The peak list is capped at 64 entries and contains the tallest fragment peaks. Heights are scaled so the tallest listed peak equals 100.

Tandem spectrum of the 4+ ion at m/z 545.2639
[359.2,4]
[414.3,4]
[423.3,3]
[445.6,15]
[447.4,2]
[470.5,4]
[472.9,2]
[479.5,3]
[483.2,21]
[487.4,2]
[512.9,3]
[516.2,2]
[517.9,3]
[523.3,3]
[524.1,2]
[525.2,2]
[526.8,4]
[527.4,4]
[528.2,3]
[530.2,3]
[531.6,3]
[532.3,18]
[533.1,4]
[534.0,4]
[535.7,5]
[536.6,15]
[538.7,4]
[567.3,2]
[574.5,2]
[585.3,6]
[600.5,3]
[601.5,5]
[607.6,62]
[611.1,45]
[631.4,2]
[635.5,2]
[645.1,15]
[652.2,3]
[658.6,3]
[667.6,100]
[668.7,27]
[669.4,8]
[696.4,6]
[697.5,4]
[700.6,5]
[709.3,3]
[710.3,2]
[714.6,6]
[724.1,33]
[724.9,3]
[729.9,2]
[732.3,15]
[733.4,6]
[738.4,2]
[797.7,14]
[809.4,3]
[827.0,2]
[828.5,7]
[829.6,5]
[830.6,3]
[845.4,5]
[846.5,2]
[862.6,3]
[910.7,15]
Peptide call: SSAIPEFLIDM(+15.99)ENHFHFK [99%]
PTMs: oxidation on M11
Elemental formula: C100H144N24O29S
Calculated monoisotopic mass: 2177.0252 Da
Share of listed intensity explained: 65%
Backbone bonds with an ion: 5 of 17
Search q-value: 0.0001
Measured neutral mass: 2177.026 Da
What each peak is: {"667.6": "y10++", "445.6": "y10+++", "724.1": "y11++ +L", "483.2": "y11+++", "797.7": "y12++ +F", "532.3": "y12+++", "910.7": "y14++ +PE", "607.6": "y14+++", "645.1": "y15+++ +I", "359.2": "b4", "585.3": "b6 +PE", "845.4": "b8 +FL", "611.1": "y9++ or b11++", "732.3": "b7 or b13++", "846.5": "b8 iso1"}

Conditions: Organisms in this study: Bathymodiolus thermophilus and Bathymodiolus azoricus. Sample details: material: gill tissue. Proteins were proteolysed with trypsin. The fragment scans are low resolution (about ±0.5 m/z).